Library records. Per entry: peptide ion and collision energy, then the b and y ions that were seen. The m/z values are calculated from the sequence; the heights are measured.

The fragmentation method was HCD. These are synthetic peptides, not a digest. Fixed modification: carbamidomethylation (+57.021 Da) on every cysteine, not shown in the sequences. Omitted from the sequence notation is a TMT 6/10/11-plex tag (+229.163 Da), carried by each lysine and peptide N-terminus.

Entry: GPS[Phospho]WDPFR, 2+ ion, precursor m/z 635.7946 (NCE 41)
[
175.1190 (0.320) "y1+"
287.1917 (0.130) "b1+"
322.1874 (0.020) "y2+"
384.2444 (0.010) "b2+"
419.2401 (1.000) "y3+"
720.3464 (0.010) "y5+"
]

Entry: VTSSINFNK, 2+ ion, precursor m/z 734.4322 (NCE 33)
[
329.2386 (0.940) "b1+"
376.2757 (0.480) "y1+"
430.2863 (0.330) "b2+"
490.3187 (0.350) "y2+"
517.3184 (0.240) "b3+"
604.3503 (0.460) "b4+"
637.3871 (1.000) "y3+"
717.4344 (0.370) "b5+"
751.4300 (0.370) "y4+"
831.4774 (0.210) "b6+"
864.5141 (0.110) "y5+"
951.5461 (0.130) "y6+"
978.5458 (0.100) "b7+"
1038.5781 (0.160) "y7+"
1092.5887 (0.090) "b8+"
1139.6259 (0.360) "y8+"
]

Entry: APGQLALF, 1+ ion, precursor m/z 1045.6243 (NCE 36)
[
279.1703 (0.030) "y2+"
301.2073 (1.000) "b1+"
398.2601 (0.060) "b2+"
455.2816 (0.190) "b3+"
583.3401 (0.870) "b4+"
696.4242 (0.530) "b5+"
745.4243 (0.080) "y7+"
767.4613 (0.430) "b6+"
880.5453 (0.090) "b7+"
]

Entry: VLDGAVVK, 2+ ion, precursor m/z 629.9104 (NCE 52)
[
329.2386 (1.000) "b1+"
376.2757 (0.560) "y1+"
442.3227 (0.220) "b2+"
475.3441 (0.260) "y2+"
557.3496 (0.570) "b3+"
574.4125 (0.060) "y3+"
614.3711 (0.440) "b4+"
685.4082 (0.280) "b5+"
702.4711 (0.050) "y5+"
784.4766 (0.030) "b6+"
930.5822 (0.010) "y7+"
]

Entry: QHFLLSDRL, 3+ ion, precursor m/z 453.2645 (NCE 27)
[
120.0811 (0.573) "Imm-F"
132.1019 (0.022) "y1+"
248.1475 (0.337) "b2++"
288.2030 (0.079) "y2+"
302.1767 (0.022) "y5++"
321.6817 (0.809) "b3++"
358.2288 (0.135) "b1+"
358.7187 (0.124) "y6++"
378.2237 (0.360) "b4++"
403.2299 (0.034) "y3+"
432.2529 (0.034) "y7++"
434.7657 (0.067) "b5++"
490.2620 (0.494) "y4+"
495.2877 (1.000) "b2+"
500.7823 (0.022) "y8++"
535.7952 (0.022) "b7++"
603.3461 (0.876) "y5+"
642.3561 (0.157) "b3+"
716.4301 (0.494) "y6+"
755.4402 (0.034) "b4+"
863.4985 (0.079) "y7+"
]

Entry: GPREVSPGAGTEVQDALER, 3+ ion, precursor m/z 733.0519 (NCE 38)
[
175.1190 (0.800) "y1+"
270.6764 (0.200) "b3++"
287.1917 (0.200) "b1+"
304.1616 (0.110) "y2+"
335.1977 (0.160) "b4++"
384.2444 (0.040) "b2+"
384.7319 (0.050) "b5++"
417.2456 (0.100) "y3+"
428.2479 (0.110) "b6++"
476.7743 (0.030) "b7++"
488.2827 (1.000) "y4+"
505.2850 (0.250) "b8++"
540.3455 (0.040) "b3+"
540.8036 (0.170) "b9++"
569.3143 (0.300) "b10++"
603.3097 (0.200) "y5+"
619.8382 (0.200) "b11++"
669.3881 (0.080) "b4+"
684.3595 (0.400) "b12++"
715.3495 (0.040) "y14++"
731.3682 (0.230) "y6+"
733.8937 (0.060) "b13++"
768.4565 (0.050) "b5+"
797.9230 (0.020) "b14++"
830.4366 (0.250) "y7+"
855.4886 (0.140) "b6+"
890.9550 (0.010) "b16++"
952.5413 (0.030) "b7+"
959.4792 (0.120) "y8+"
1009.5628 (0.090) "b8+"
1012.0183 (0.010) "b18++"
1060.5270 (0.050) "y9+"
1080.6000 (0.040) "b9+"
1117.5483 (0.120) "y10+"
1137.6213 (0.070) "b10+"
1188.5854 (0.050) "y11+"
1238.6691 (0.020) "b11+"
1245.6069 (0.110) "y12+"
1342.6598 (0.120) "y13+"
1367.7117 (0.060) "b12+"
1429.6918 (0.040) "y14+"
1528.7601 (0.020) "y15+"
1657.8027 (0.010) "y16+"
1709.8656 (0.010) "b15+"
]

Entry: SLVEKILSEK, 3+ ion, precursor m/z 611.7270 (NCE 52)
[
317.2022 (1.000) "b1+"
376.2757 (0.700) "y1+"
430.2863 (0.820) "b2+"
505.3183 (0.160) "y2+"
508.3312 (0.320) "b5++"
529.3547 (0.430) "b3+"
564.8733 (0.050) "b6++"
592.3503 (0.350) "y3+"
658.3973 (0.470) "b4+"
705.4344 (0.220) "y4+"
818.5185 (0.100) "y5+"
]